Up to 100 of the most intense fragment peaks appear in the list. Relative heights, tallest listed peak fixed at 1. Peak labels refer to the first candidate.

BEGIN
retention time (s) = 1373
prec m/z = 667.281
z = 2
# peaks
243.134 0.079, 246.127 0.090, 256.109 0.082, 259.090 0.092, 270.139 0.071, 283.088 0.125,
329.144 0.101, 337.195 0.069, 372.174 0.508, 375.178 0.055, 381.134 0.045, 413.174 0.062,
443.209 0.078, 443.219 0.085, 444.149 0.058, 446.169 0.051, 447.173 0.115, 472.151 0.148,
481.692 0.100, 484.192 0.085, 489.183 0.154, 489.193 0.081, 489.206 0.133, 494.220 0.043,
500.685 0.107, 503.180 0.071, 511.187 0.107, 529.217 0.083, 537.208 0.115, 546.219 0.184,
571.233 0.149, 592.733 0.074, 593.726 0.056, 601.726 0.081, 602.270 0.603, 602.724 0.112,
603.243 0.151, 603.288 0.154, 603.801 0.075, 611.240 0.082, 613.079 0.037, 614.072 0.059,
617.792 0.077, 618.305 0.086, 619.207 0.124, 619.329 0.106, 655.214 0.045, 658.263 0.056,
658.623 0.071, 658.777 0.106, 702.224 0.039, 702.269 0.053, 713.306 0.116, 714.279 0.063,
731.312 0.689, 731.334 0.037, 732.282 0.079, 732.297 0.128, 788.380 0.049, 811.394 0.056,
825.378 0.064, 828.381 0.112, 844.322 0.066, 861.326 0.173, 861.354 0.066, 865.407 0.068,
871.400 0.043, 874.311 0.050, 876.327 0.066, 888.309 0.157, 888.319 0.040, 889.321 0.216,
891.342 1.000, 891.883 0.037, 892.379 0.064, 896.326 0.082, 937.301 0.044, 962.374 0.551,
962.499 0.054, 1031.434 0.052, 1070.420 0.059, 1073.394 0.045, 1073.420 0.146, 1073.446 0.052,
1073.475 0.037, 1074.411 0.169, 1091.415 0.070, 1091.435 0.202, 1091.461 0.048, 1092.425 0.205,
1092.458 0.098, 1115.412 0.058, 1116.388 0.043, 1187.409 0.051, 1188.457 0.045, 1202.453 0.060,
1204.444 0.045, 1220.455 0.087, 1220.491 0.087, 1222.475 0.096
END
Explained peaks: [(243.134, "b2"), (259.090, "int EE"), (372.174, "b3"), (443.209, "b4"), (446.169, "y6++"), (472.151, "y3-NH3"), (481.692, "y7++"), (489.183, "y3"), (537.208, "y8-H2O++"), (546.219, "y8++"), (601.726, "y9-H2O++"), (602.270, "y4"), (603.243, "b5"), (658.263, "parent-H2O++"), (713.306, "y5-H2O"), (714.279, "b6-H2O"), (731.312, "y5"), (732.282, "b6"), (874.311, "y6-NH3"), (891.342, "y6"), (962.374, "y7"), (1073.420, "y8-H2O"), (1074.411, "y8-NH3"), (1091.415, "y8"), (1202.453, "y9-H2O"), (1220.455, "y9")]
ID: IEEAC[Carbamidomethyl]EIY[Phospho]AR (near certain, 99%)
Modifications: carbamidomethylation on C5 and phosphorylation on Y8
Elemental formula: C53H85N14O22PS
Theoretical neutral mass: 1332.5421 Da
Bonds covered: 7 of 9
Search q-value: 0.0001
Protein: Alpha-soluble NSF attachment protein (NAPA, P54920)
Protein positions: 38-47
Measured neutral mass: 1332.547 Da

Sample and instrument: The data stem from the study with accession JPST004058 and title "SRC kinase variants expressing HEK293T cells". Sampled organism(s): Homo sapiens. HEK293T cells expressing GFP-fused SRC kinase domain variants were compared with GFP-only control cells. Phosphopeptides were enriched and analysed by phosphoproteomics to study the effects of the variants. Conditions of this sample: strain: HEK293T; material: cell lysate; extract: TiO2 phosphopeptide enrichment. The peptides result from digestion with trypsin.